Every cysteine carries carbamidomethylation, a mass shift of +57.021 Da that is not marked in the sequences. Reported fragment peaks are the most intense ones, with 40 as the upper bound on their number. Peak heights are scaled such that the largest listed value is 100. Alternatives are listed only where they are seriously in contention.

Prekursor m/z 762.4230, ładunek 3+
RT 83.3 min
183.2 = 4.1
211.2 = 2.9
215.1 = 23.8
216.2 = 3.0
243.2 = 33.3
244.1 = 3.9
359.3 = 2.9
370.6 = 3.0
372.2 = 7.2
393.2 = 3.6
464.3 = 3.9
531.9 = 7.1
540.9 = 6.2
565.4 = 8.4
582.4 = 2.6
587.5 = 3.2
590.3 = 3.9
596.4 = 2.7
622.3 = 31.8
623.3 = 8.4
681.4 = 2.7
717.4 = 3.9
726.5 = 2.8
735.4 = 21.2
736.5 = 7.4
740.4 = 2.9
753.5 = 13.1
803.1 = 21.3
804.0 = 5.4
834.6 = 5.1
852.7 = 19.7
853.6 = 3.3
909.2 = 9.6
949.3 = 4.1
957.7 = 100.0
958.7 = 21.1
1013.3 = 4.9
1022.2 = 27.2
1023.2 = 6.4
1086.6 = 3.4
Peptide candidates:
* LEEPLVVRPTSETVIGTAFAR (prob. 0.99)
PTMs: none
Precursor error: +2.0 ppm
Cleavages seen: 13 of 20
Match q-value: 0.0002
Residues the ladder does not order: R8-T13, F19-R21
Assigned peaks:
* 215.1 = a2
* 243.2 = b2
* 372.2 = b3
* 393.2 = y3
* 464.3 = y4
* 565.4 = y5
* 582.4 = b5
* 622.3 = y6
* 623.3 = y6 isotope
* 681.4 = b6
* 726.5 = b13(2+)
* 735.4 = y7
* 736.5 = y7 isotope
* 753.5 = y14(2+)
* 803.1 = y15(2+)
* 834.6 = y8
* 852.7 = y16(2+)
* 909.2 = y17(2+)
* 957.7 = y18(2+)
* 1022.2 = y19(2+)
* 1086.6 = y20(2+)

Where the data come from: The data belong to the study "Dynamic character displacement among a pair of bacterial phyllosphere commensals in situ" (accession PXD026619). The study's record names Rhizobium sp. Leaf68 and Sphingomonas sp. Leaf257. Protease used: trypsin. Setup: Orbitrap Fusion, HCD. Fragments were measured at unit resolution, so match them within 0.5 m/z.